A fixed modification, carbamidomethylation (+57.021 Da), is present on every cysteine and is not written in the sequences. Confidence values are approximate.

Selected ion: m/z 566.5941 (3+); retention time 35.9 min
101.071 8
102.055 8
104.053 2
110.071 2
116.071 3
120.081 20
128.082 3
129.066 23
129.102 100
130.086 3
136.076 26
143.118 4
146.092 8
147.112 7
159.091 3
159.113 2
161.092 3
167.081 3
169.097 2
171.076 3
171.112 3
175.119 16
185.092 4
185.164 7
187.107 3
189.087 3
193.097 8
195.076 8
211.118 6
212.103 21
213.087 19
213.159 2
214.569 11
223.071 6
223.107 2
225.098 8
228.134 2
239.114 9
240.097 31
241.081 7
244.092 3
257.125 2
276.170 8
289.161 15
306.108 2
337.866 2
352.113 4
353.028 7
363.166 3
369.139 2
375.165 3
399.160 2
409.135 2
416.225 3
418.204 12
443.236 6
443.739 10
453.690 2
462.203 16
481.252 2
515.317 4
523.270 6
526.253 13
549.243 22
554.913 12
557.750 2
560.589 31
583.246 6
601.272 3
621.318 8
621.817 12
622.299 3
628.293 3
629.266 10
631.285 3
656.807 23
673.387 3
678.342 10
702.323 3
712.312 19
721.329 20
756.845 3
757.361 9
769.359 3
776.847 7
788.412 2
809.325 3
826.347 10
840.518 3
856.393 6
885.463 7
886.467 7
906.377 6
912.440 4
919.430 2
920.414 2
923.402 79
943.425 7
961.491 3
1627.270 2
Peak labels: 175.12 -> y1 +R, 289.16 -> y2 +N, 418.20 -> y3 +E, 549.24 -> y4 +M, 712.31 -> y5 +Y, 826.35 -> y6 +N, 923.40 -> y7 +P, 462.20 -> y7++, 526.25 -> y8++ +K, 628.29 -> y10++ +GF, 656.81 -> y11++ +G, 721.33 -> y12++ +E, 257.13 -> b2 +QQ, 809.33 -> y6-NH3, 906.38 -> y7-NH3, 453.69 -> y7-NH3++, 776.85 -> y13-NH3++, 239.11 -> b2-H2O, 240.10 -> b2-NH3, 369.14 -> b3-NH3, 629.27 -> b6-H2O, 757.36 -> b7-H2O, 101.07 -> a1, 560.59 -> precursor-H2O+++, 212.10 -> int PN, 244.09 -> int EN, 276.17 -> int FK, 375.17 -> int PNY, 102.06 -> imm. E, 104.05 -> imm. M, 120.08 -> imm. F, 136.08 -> imm. Y
Putative peptide: QQEGGFKPNYMENR, very strong
PTMs: none | Formula: C72H108N22O24S | Calculated mass: 1696.7628 Da | Matched intensity: 51% | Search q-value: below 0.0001 | From protein: Paraspeckle component 1 (Pspc1, Q8R326) | Protein positions: 374-387 | Residues the ladder does not order: G5-F6

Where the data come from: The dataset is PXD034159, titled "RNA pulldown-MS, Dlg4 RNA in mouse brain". Sample: Mus musculus. The sample: material: brain lysate; extract: RNA pulldown eluate (biotin elution). Proteins were cut into peptides with trypsin. Source instrument: Q Exactive HF.